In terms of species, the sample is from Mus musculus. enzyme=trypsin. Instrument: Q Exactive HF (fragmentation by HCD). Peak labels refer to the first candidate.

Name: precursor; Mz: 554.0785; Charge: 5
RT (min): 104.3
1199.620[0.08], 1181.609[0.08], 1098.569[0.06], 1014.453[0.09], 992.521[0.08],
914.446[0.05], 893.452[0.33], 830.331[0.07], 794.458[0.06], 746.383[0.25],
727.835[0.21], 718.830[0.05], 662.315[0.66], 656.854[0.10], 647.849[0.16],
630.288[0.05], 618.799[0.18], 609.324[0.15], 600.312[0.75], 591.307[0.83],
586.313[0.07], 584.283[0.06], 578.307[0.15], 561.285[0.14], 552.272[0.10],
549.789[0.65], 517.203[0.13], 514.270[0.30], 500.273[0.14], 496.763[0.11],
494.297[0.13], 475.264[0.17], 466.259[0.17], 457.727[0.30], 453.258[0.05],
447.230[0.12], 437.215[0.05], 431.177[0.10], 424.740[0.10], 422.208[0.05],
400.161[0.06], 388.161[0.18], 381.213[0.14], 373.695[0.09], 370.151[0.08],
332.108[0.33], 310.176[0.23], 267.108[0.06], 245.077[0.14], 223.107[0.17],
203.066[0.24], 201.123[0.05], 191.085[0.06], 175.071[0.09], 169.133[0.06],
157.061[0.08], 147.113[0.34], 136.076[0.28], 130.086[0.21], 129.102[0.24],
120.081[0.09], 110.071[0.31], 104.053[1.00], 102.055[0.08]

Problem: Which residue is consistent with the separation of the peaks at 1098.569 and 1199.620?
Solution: Spacing 101.051 -> threonine (T), residue mass 101.048.

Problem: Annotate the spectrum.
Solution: 147.113: y1 +K, 310.176: y2 +Y, 381.213: y3 +A, 494.297: y4 +I, 609.324: y5 +D, 746.383: y6 +H, 373.695: y6++, 893.452: y7 +F, 447.230: y7++, 992.521: y8 +V, 496.763: y8++, 561.285: y9++ +E, 618.799: y10++ +D, 662.315: y11++ +S, 727.835: y12++ +M, 388.161: b3 +SYH, 517.203: b4 +E, 630.288: b5 +I, 422.208: b7++ +GR, 914.446: b8 +A, 457.727: b8++, 514.270: b9++ +I, 1098.569: b10 +A, 549.789: b10++, 1199.620: b11 +T, 600.312: b11++, 656.854: b12++ +L, 129.102: y1-H2O, 130.086: y1-NH3, 718.830: y12-H2O++, 370.151: b3-H2O, 1181.609: b11-H2O, 647.849: b12-H2O++, 223.107: a2, 175.071: int. SD-CO, 203.066: int. SD, 245.077: int. DE, 267.108: int. HE, 332.108: int. SDE, 400.161: int. FHD, 431.177: int. SDEV, 437.215: int. HEIG, 102.055: imm. E, 104.053: imm. M, 110.071: imm. H, 120.081: imm. F, 136.076: imm. Y

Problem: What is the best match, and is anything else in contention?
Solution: SYHEIGRAIATLMSDEVFHDIAYK [0.99]

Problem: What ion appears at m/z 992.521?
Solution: The signal at m/z 992.521 is annotated y8: the last 8 residues (VFHDIAYK), charge 1+.

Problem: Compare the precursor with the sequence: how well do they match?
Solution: By calculation the m/z is 554.0769, which means an error of +2.8 ppm.

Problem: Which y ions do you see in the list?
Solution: y1, y2, y3, y4, y5, y6, y7, y8, y9, y10, y11 and y12.

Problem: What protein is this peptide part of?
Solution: Electrogenic sodium bicarbonate cotransporter 1 (Slc4a4, O88343), residues 336 to 359.